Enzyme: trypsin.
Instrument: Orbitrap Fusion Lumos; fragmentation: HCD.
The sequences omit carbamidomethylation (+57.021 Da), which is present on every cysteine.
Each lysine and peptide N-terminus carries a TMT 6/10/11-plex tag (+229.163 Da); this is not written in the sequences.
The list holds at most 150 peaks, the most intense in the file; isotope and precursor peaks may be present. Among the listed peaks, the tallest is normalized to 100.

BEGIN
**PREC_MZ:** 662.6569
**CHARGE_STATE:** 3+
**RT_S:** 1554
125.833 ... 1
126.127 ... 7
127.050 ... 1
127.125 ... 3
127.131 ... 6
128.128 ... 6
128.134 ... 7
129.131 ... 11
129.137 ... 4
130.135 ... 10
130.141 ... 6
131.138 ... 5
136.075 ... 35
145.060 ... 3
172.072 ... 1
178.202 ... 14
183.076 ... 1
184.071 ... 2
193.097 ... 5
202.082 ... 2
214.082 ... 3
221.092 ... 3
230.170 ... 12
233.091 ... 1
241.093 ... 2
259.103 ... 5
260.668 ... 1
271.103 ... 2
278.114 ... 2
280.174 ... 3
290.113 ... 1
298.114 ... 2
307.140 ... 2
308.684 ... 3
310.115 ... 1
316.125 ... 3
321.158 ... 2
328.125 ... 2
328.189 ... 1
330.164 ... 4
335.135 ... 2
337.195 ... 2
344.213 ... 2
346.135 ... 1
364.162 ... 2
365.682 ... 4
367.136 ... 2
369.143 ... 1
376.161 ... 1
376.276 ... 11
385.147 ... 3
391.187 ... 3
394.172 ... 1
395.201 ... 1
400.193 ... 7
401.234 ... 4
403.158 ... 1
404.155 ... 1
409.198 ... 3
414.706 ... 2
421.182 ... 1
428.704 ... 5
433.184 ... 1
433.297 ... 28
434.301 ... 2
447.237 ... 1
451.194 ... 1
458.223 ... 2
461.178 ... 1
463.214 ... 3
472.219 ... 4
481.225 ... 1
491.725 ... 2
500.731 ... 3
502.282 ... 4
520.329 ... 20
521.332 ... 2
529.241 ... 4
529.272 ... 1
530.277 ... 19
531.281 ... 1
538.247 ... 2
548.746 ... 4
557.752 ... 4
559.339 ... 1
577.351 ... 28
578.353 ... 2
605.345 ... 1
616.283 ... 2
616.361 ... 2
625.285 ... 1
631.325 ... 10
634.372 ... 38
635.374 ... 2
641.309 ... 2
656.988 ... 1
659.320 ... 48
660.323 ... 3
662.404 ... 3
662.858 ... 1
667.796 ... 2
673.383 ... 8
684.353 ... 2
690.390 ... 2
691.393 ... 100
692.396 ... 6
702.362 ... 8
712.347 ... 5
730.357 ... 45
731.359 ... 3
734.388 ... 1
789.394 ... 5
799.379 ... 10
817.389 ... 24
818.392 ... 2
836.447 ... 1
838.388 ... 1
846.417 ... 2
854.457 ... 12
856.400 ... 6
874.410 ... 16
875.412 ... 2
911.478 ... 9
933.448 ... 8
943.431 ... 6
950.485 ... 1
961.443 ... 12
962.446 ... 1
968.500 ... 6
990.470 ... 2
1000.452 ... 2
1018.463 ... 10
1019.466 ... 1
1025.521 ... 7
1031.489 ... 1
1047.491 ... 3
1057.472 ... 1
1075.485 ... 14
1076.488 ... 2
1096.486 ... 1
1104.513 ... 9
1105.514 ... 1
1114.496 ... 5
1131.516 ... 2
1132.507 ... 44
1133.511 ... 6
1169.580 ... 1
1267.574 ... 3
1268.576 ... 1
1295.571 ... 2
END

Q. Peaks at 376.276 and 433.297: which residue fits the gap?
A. Here the gap is 57.021, a match for glycine (G) with its residue mass of 57.021.

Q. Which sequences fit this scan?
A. GGGEEASGSGGGYGGGSGK (firm)

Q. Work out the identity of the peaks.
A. 126.13: reporter, 127.05: int(SG-H2O), 127.13: reporter, 127.13: reporter, 128.13: reporter, 128.13: reporter, 129.13: reporter, 129.14: reporter, 130.14: reporter, 130.14: reporter, 131.14: reporter, 136.08: Y immonium, 145.06: int(SG), 172.07: int(GGG), 184.07: int(GSG-H2O), 193.10: int(GY-CO), 202.08: int(GSG), 221.09: int(GY), 230.17: tag ion, 259.10: int(GSGG), 260.67: y3^2, 278.11: int(GGY), 280.17: y4-H2O^2, 308.68: y5-H2O^2, 335.14: int(GGGY), 337.20: y6-H2O^2, 344.21: b2, 376.28: y1, 401.23: b3, 433.30: y2, 434.30: y2 13C, 447.24: y8-H2O^2, 502.28: a4, 520.33: y3, 521.33: y3 13C, 530.28: b4, 531.28: b4 13C, 559.34: y4-H2O, 577.35: y4, 578.35: y4 13C, 616.36: y5-H2O, 631.33: a5, 634.37: y5, 635.37: y5 13C, 641.31: b5-H2O, 656.99: parent-NH3^3, 659.32: b5, 660.32: b5 13C, 673.38: y6-H2O, 691.39: y6, 692.40: y6 13C, 702.36: a6, 712.35: b6-H2O, 730.36: b6, 731.36: b6 13C, 789.39: a7, 799.38: b7-H2O, 817.39: b7, 818.39: b7 13C, 836.45: y7-H2O, 846.42: a8, 854.46: y7, 856.40: b8-H2O, 874.41: b8, 875.41: b8 13C, 911.48: y8, 933.45: a9, 943.43: b9-H2O, 950.49: y9-H2O, 961.44: b9, 962.45: b9 13C, 968.50: y9, 990.47: a10, 1000.45: b10-H2O, 1018.46: b10, 1019.47: b10 13C, 1025.52: y10, 1047.49: a11, 1057.47: b11-H2O, 1075.49: b11, 1076.49: b11 13C, 1104.51: a12, 1105.51: a12 13C, 1114.50: b12-H2O, 1132.51: b12, 1133.51: b12 13C, 1169.58: y12, 1267.57: a13, 1268.58: a13 13C, 1295.57: b13

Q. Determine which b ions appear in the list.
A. b2, b3, b4, b5, b6, b7, b8, b9, b10, b11, b12 and b13.